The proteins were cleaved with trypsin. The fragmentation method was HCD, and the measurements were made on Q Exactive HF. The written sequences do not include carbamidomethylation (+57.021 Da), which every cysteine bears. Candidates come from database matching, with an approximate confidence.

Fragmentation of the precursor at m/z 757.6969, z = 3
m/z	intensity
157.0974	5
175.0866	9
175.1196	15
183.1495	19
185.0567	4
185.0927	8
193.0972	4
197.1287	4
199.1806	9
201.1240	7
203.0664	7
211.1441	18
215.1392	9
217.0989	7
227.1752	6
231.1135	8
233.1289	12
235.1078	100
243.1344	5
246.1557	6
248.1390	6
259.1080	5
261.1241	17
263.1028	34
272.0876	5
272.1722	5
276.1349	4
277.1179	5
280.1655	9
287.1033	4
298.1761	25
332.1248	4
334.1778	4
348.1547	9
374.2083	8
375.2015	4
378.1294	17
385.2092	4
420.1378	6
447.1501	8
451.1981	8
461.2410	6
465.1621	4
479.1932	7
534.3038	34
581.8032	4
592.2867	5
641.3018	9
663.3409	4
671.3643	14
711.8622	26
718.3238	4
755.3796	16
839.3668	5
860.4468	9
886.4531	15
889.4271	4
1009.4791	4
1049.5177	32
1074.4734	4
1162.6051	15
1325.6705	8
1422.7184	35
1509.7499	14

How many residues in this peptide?
19 residues long.

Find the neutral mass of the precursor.
It is 2270.069 Da, since (m/z − 1.00728) × 3 gives that value.

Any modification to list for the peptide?
No.

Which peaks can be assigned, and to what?
175.1196 → y1
534.3038 → y4
671.3643 → y5
886.4531 → y7
1049.5177 → y8
1162.6051 → y9
581.8032 → y9^2
1325.6705 → y10
663.3409 → y10^2
1422.7184 → y11
711.8622 → y11^2
1509.7499 → y12
755.3796 → y12^2
860.4468 → y14^2
263.1028 → b2
378.1294 → b3
465.1621 → b4
447.1501 → b4-18
235.1078 → a2
157.0974 → SP-28 internal
183.1495 → PL-28 internal
185.0567 → DS-18 internal
185.0927 → SP internal
201.1240 → LS internal
203.0664 → DS internal
211.1441 → PL internal
233.1289 → PY-28 internal
261.1241 → PY internal
280.1655 → SPL-18 internal
298.1761 → SPL internal
348.1547 → SPY internal
374.2083 → PYL internal
385.2092 → SSPL internal
461.2410 → LSPY internal

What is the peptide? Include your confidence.
DFDSSPLSPYLYQSHPYVR, high

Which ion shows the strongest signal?
What appears at m/z 235.1078 is a2, namely the first 2 residues (DF), charge 1+, minus CO.

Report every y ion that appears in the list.
y1, y4, y5, y7, y8, y9, y10, y11, y12 and y14.

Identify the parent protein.
Uncharacterized protein (CELE_F40A3.6, O16266, Caenorhabditis elegans), residues 201 to 219.